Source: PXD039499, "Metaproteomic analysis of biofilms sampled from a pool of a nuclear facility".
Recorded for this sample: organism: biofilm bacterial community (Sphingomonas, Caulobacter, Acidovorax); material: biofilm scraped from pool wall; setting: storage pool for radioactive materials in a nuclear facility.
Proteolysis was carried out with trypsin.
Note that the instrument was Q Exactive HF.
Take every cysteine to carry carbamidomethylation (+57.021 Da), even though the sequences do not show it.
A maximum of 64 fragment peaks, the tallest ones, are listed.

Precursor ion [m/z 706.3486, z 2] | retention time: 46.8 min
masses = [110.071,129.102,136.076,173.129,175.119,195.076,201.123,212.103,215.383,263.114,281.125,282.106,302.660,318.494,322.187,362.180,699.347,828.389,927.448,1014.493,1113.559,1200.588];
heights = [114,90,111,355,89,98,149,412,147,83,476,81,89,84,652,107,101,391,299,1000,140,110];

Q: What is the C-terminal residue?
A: The residue is arginine (R).

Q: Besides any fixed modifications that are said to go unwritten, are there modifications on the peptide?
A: No, none to report.

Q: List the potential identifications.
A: NPSVSVEVYDFR (confidence 0.99)

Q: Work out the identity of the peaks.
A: 136.076 is Y immonium, 175.119 is y1, 195.076 is b2-NH3, 212.103 is b2, 281.125 is b3-H2O, 282.106 is b3-NH3, 322.187 is y2, 699.347 is y5, 828.389 is y6, 1014.493 is y8, 1113.559 is y9, 1200.588 is y10